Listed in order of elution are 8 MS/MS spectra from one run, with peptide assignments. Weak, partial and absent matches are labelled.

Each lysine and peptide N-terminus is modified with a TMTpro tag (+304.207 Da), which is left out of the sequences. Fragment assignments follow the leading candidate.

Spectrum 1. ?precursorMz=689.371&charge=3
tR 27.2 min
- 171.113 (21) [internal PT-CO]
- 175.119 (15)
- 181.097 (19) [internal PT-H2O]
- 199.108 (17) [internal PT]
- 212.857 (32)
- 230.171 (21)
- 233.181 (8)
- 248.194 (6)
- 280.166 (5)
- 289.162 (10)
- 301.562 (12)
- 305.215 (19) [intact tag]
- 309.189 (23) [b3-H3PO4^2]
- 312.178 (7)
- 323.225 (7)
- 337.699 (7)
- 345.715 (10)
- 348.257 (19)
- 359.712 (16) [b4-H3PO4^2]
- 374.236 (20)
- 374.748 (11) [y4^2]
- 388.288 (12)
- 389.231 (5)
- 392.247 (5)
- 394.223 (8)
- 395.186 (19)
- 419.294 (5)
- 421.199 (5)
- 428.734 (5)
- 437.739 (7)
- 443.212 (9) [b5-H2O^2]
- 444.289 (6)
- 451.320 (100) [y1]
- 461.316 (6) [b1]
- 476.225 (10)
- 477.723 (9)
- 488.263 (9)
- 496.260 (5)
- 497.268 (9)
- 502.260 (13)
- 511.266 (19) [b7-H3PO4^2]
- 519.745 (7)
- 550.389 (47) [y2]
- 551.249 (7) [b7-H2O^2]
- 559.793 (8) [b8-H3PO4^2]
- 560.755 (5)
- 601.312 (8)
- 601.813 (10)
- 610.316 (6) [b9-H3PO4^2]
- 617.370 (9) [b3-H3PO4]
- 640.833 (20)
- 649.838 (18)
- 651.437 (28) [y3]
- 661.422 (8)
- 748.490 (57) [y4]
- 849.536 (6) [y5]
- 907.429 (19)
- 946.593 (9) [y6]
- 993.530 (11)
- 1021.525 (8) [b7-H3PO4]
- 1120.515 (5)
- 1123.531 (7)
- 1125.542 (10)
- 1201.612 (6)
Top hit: RSS[Phospho]TSSEPTPTVK as its M+1 isotope
Match probability: 0.70
Could also be: RS[Phospho]STSSEPTPTVK as its M+1 isotope (prob. 0.20)

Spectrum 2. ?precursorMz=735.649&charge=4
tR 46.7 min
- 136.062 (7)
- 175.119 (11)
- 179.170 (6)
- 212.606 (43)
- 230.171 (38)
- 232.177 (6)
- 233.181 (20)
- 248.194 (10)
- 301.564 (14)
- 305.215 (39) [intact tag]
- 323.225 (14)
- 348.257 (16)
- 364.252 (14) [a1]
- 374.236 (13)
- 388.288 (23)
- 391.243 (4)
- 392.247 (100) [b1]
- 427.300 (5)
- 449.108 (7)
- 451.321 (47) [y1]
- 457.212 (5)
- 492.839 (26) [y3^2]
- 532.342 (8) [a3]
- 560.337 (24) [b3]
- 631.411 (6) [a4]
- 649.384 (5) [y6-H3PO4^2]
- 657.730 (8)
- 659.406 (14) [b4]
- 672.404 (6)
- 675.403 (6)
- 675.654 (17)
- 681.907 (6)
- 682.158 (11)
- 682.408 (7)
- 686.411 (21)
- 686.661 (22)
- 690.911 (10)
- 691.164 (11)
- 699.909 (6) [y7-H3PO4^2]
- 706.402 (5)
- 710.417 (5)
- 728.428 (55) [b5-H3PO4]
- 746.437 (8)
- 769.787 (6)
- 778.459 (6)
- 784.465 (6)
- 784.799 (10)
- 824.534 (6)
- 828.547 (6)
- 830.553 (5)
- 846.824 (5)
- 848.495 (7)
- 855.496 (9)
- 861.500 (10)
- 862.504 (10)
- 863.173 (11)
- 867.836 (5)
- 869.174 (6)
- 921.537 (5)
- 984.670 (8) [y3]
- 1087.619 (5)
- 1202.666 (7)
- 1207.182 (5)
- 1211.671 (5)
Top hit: SPAVS[Phospho]PSKTS[Phospho]EDTKK as its M+1 isotope
Match probability: 0.45
Could also be: SPAVSPS[Phospho]KTS[Phospho]EDTKK as its M+1 isotope (prob. 0.35); SPAVSPSKT[Phospho]S[Phospho]EDTKK as its M+1 isotope (prob. 0.05); something unlisted (prob. 0.15)

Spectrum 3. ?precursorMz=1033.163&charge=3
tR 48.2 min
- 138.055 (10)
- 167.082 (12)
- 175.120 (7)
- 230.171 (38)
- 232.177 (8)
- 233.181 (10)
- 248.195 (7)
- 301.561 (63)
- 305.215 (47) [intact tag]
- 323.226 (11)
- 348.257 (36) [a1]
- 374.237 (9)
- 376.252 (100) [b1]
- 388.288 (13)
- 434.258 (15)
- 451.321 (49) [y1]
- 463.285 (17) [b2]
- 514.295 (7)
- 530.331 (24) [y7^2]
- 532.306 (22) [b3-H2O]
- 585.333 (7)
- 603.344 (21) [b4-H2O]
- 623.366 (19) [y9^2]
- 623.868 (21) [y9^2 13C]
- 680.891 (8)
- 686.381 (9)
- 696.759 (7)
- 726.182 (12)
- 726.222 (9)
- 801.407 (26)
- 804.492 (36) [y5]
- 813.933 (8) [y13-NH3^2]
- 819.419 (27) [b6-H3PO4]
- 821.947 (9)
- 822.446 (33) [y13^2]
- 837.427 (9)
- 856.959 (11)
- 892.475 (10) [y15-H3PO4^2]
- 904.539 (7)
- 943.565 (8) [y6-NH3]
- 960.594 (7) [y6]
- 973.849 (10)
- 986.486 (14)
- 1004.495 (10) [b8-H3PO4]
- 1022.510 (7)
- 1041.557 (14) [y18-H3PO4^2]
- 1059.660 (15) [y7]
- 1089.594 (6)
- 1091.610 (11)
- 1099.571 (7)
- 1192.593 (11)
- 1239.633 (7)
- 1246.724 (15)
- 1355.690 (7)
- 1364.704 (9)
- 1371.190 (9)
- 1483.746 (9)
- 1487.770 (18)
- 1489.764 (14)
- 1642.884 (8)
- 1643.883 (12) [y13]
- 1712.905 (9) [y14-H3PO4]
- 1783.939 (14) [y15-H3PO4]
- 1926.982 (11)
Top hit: ASSAT[Phospho]DGQLAS[Phospho]PGEN[Deamidated]GEVRPGQAK as its M+1 isotope
Match probability: 0.85
Could also be: something unlisted (prob. 0.15)
Calculated monoisotopic mass: 3095.4459 Da | Intensity explained: 53%

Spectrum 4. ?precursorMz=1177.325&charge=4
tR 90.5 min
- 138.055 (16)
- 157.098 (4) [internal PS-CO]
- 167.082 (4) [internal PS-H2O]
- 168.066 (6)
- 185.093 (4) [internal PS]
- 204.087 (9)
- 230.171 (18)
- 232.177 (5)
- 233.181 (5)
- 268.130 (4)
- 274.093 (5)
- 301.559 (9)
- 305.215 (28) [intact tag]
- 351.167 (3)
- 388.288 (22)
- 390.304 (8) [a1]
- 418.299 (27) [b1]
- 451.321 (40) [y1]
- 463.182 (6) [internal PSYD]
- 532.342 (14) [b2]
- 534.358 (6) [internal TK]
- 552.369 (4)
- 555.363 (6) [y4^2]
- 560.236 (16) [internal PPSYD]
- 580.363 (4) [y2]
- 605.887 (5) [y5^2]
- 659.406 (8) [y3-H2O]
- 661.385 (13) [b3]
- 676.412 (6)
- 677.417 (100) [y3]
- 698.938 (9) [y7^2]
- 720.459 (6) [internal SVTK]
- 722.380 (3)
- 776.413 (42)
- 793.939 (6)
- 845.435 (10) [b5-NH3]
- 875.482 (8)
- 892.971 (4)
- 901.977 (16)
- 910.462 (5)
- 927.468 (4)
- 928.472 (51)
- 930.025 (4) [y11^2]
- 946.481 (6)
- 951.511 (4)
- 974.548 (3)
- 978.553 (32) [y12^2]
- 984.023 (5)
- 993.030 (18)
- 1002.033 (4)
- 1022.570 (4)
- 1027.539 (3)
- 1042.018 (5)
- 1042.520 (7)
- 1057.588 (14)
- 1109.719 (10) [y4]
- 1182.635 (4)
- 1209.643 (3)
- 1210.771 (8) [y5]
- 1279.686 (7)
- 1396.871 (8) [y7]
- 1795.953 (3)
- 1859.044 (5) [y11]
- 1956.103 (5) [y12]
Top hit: LNENST[Phospho]PEKT[Phospho]DVTPSTTS[Phospho]PPSYDSVTKPEK
Match probability: 0.20
Could also be: LNENS[Phospho]T[Phospho]PEKTDVTPSTTS[Phospho]PPSYDSVTKPEK (prob. 0.15); LNENST[Phospho]PEKT[Phospho]DVT[Phospho]PSTTSPPSYDSVTKPEK (prob. 0.15); LNENS[Phospho]T[Phospho]PEKTDVT[Phospho]PSTTSPPSYDSVTKPEK (prob. 0.10); something unlisted (prob. 0.40)

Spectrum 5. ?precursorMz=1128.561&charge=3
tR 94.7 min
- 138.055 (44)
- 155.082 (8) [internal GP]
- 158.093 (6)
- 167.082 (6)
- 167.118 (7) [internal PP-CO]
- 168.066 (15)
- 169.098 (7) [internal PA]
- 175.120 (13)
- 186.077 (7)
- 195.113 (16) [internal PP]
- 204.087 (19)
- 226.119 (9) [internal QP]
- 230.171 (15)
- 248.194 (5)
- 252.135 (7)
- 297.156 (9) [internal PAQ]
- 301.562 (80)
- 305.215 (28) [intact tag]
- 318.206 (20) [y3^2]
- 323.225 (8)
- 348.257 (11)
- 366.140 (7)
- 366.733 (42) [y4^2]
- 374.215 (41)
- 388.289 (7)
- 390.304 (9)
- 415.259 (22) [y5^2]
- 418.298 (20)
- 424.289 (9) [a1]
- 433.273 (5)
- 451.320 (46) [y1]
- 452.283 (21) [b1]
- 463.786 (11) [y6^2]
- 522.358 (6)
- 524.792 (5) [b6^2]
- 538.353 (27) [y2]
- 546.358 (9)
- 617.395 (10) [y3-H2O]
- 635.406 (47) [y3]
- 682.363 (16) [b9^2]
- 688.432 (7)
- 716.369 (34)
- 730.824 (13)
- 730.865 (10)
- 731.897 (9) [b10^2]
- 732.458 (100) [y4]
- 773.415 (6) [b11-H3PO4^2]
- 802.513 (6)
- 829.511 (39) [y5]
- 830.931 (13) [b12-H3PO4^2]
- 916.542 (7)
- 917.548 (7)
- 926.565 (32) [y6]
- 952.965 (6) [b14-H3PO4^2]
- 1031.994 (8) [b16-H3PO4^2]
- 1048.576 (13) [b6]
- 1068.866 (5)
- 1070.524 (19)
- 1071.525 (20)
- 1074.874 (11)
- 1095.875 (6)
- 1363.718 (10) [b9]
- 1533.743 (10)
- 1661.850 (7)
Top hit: FPVREDLSDVT[Phospho]DEDTGPAQPPPPSK as its M+1 isotope
Match probability: 0.99
Calculated monoisotopic mass: 3381.6627 Da | Intensity explained: 54%

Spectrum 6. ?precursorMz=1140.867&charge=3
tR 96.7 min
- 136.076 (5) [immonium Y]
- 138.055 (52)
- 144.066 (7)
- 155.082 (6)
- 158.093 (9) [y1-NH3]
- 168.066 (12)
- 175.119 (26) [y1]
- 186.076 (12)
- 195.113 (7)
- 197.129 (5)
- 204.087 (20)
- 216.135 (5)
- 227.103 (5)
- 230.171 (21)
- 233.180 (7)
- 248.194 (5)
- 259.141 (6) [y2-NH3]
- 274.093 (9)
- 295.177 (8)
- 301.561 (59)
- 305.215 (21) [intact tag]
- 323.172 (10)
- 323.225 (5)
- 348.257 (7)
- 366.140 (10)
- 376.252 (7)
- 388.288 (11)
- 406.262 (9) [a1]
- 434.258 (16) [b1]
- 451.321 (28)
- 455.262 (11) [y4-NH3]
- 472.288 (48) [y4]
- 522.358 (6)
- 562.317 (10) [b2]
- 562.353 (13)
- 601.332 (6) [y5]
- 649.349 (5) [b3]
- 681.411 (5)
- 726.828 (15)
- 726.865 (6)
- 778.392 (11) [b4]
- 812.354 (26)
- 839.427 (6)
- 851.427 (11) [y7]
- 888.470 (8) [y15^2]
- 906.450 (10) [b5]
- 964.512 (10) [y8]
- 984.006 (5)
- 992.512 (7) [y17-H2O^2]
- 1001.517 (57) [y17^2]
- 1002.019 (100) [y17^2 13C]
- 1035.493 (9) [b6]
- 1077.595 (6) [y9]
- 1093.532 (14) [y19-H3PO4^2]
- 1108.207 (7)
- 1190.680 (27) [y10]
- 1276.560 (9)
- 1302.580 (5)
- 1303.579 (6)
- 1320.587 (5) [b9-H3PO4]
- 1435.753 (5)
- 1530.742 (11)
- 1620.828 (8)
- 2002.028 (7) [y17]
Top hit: EQSEQETS[Phospho]DPERGQEDLILSYEPVTR as its M+1 isotope
Match probability: 0.70
Could also be: EQSEQET[Phospho]SDPERGQEDLILSYEPVTR as its M+1 isotope (prob. 0.25)

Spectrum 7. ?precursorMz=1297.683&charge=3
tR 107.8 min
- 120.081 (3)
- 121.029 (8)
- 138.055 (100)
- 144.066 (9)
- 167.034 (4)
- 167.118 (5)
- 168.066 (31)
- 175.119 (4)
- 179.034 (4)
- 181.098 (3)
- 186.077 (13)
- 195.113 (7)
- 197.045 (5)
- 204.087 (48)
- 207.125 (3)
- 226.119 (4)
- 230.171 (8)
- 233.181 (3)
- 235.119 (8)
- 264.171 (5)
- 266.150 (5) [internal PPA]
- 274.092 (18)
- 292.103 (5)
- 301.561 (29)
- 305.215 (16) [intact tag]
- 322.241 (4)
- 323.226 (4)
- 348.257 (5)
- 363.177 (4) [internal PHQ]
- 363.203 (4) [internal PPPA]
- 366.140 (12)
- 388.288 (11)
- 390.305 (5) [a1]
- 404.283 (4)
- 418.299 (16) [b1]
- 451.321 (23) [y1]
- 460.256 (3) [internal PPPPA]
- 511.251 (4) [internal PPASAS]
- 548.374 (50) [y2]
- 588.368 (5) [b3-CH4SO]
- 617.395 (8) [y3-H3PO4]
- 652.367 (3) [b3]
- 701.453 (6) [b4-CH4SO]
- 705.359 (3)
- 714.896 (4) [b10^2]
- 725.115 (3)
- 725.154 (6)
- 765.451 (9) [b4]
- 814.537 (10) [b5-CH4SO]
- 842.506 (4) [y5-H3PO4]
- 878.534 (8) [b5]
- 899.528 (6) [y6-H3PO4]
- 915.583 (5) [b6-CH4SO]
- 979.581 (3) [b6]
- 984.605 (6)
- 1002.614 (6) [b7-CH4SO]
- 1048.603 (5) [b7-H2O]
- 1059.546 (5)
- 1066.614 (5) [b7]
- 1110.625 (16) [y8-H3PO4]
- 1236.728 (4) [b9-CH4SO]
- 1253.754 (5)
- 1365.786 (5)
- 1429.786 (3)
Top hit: LM[Oxidation]SLLTSPHQPPPPPPASASPSAVPNGPQS[Phospho]PK as its M+2 isotope
Match probability: 0.90
Calculated monoisotopic mass: 3888.0142 Da | Intensity explained: 37%

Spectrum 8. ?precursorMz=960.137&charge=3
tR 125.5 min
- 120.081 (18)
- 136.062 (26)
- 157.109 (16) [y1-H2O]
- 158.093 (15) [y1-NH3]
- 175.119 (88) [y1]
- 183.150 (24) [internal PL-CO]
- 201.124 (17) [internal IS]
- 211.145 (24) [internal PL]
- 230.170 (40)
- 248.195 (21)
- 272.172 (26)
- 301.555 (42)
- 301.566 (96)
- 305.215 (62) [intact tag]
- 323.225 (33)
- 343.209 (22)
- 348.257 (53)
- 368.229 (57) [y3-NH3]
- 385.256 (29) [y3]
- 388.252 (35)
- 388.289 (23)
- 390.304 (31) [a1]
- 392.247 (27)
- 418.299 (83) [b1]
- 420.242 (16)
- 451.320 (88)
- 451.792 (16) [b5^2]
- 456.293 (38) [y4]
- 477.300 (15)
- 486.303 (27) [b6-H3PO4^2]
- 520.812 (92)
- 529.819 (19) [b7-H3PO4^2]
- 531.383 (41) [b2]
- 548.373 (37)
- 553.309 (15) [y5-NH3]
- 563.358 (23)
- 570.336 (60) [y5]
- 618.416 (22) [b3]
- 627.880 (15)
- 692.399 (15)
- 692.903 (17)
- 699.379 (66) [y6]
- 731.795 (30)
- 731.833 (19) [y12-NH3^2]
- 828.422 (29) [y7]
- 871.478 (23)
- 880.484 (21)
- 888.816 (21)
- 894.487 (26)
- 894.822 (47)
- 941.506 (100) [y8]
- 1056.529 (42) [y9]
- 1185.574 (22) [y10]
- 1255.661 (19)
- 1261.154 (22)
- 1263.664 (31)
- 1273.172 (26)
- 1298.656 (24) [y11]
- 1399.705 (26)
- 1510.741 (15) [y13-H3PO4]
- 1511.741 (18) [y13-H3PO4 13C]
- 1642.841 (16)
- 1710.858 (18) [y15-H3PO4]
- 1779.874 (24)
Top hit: LISQRS[Phospho]SLET[Phospho]LEDIEENAPLR as its M+1 isotope
Match probability: 0.70
Could also be: LISQRS[Phospho]S[Phospho]LETLEDIEENAPLR as its M+1 isotope (prob. 0.25)

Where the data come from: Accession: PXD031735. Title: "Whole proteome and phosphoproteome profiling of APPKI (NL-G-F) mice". Sampled organism(s): Mus musculus. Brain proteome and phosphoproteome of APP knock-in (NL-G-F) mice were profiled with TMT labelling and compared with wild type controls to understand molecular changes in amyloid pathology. Sample conditions: material: brain. Digestion: trypsin. The fragmentation method was HCD, and the measurements were made on Q Exactive HF.